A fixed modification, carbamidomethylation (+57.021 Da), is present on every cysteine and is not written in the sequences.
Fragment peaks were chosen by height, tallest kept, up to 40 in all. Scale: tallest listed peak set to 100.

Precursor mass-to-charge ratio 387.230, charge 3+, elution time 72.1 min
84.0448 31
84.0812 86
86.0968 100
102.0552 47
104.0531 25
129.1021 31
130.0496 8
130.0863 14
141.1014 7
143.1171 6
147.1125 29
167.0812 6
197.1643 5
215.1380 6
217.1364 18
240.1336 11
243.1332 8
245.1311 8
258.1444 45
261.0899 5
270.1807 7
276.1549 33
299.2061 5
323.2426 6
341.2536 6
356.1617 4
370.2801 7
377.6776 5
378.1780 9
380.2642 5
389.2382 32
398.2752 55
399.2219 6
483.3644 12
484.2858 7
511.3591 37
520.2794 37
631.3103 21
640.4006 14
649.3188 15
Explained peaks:
ion	m/z
Imm-E-H2O	84.0448
Imm-K-NH3	84.0812
Imm-L/I	86.0968
Imm-E	102.0552
Imm-M	104.0531
y1-H2O	129.1021
y1-NH3	130.0863
y1	147.1125
int LE-CO	215.1380
int MI-CO	217.1364
int LE	243.1332
int MI	245.1311
y2-H2O	258.1444
int EM	261.0899
int LVG	270.1807
y2	276.1549
b3-H2O	323.2426
b3	341.2536
a4	370.2801
b4-H2O	380.2642
y3	389.2382
b4	398.2752
int VGLE	399.2219
a5	483.3644
b5	511.3591
y4	520.2794
y5-H2O	631.3103
b6	640.4006
y5	649.3188
Putative peptide: KLVGLEMIEK
Estimated probability: 99%
Formula: C52H94N12O15S
Backbone bonds with an ion: 7 of 9
Protein's organism: Bacillus atrophaeus

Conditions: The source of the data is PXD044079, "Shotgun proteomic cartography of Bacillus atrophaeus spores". The sample analysed here came from Bacillus atrophaeus ATCC 9372. The sample: strain: ATCC 9372; material: spores; extract: SDS-PAGE single band, trypsin digest. Cleavage enzyme: trypsin. Spectra were acquired on Q Exactive HF.